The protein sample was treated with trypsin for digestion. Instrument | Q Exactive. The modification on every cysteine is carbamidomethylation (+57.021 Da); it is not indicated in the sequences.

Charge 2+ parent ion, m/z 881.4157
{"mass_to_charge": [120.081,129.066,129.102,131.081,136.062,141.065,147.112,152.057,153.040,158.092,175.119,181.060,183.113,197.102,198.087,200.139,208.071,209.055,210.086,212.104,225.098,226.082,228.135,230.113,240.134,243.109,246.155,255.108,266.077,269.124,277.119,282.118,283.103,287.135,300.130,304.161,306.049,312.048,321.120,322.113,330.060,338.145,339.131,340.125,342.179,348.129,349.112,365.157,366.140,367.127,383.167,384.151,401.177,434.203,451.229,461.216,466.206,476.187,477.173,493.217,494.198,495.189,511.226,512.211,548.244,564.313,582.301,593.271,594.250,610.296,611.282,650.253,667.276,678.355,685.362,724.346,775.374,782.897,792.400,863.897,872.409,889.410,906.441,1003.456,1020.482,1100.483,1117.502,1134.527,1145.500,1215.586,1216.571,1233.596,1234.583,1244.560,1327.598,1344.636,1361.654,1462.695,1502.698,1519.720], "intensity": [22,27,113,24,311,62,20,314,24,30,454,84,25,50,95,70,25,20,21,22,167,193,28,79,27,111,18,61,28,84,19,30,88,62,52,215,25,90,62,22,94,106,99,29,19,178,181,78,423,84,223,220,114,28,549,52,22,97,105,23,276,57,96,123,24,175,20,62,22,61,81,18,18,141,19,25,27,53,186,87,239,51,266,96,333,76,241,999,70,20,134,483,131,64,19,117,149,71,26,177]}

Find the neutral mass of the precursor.
A neutral mass of 1760.817 Da follows from (m/z − 1.00728) × 2.

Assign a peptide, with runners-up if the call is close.
QNGTQVNNNNNIFER
Estimated confidence: 99%

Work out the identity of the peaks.
y(1) +R 175.12; y(2) +E 304.16; y(3) +F 451.23; y(4) +I 564.31; y(5) +N 678.36; y(6) +N 792.40; y(7) +N 906.44; y(8) +N 1020.48; y(9) +N 1134.53; y(10) +V 1233.60; y(11) +Q 1361.65; y(12) +T 1462.70; y(13) +G 1519.72; b(2) +QN 243.11; b(3) +G 300.13; b(4) +T 401.18; y(1)-NH3 158.09; y(2)-NH3 287.14; y(3)-NH3 434.20; y(6)-NH3 775.37; y(7)-NH3 889.41; y(8)-NH3 1003.46; y(9)-NH3 1117.50; y(10)-H2O 1215.59; y(10)-NH3 1216.57; y(11)-NH3 1344.64; y(13)-NH3 1502.70; b(2)-H2O 225.10; b(2)-NH3 226.08; b(3)-H2O 282.12; b(3)-NH3 283.10; b(4)-H2O 383.17; b(4)-NH3 384.15; b(5)-H2O 511.23; b(5)-NH3 512.21; b(6)-H2O 610.30; b(6)-NH3 611.28; precursor-H2O(2+) 872.41; internal-QV-CO 200.14; internal-TQ-H2O 212.10; internal-QV 228.14; internal-TQ 230.11; internal-FE 277.12; internal-QVN 342.18; imm. F 120.08

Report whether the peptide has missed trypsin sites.
None present.